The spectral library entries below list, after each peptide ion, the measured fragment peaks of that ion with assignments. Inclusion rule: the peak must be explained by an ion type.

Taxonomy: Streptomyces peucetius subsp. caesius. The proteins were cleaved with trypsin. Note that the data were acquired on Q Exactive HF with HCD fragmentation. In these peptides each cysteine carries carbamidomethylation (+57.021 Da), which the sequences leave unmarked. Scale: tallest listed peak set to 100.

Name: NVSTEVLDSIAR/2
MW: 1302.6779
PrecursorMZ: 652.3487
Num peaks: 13
102.06 15 imm. E
158.09 10 y1-NH3
175.12 42 y1
186.12 100 a2
214.12 26 b2
246.16 12 y2
446.27 22 y4
561.30 14 y5
674.38 29 y6
773.45 21 y7
902.49 22 y8
1003.54 13 y9
1090.57 54 y10
ID confidence: 99%

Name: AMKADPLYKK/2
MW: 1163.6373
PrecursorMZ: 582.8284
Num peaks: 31
84.08 38 imm. K-NH3
86.10 6 imm. L/I
101.11 2 imm. K
104.05 2 imm. M
129.10 100 y1-H2O
130.09 10 y1-NH3
136.08 15 imm. Y
147.11 13 y1
175.09 17 a2
203.08 3 b2
257.20 3 y2-H2O
275.21 9 y2
284.13 2 int(ADP)
315.17 8 int(KAD)
326.17 3 int(DPL)
374.21 6 int(PLY)
384.21 4 b4-H2O
397.21 4 int(ADPL)
402.22 7 b4
438.27 7 y3
473.28 2 y8-NH3²⁺
481.79 8 y8²⁺
502.30 7 int(PLYK)
517.24 10 b5
648.41 36 y5
727.38 3 b7
763.44 5 y6
816.46 3 y7-H2O
834.47 15 y7
890.44 4 b8
962.57 8 y8
ID confidence: 99%

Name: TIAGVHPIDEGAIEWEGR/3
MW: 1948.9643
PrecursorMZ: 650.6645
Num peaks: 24
158.09 3 y1-NH3
159.09 6 imm. W
175.12 12 y1
187.14 100 a2
197.13 3 b2-H2O
201.12 3 int(ID-CO)
215.14 18 b2
229.12 3 int(ID)
232.14 15 y2
235.12 4 int(HP)
316.13 3 int(EW)
361.18 6 y3
365.19 22 int(AGVH)
547.26 21 y4
579.32 4 b6
658.29 3 y5-H2O
676.30 24 y5
745.86 6 y13-H2O²⁺
789.38 10 y6
868.41 8 y16²⁺
1046.48 7 y9
1090.55 6 b11
1161.57 16 b12
1371.65 35 y12
ID confidence: 99%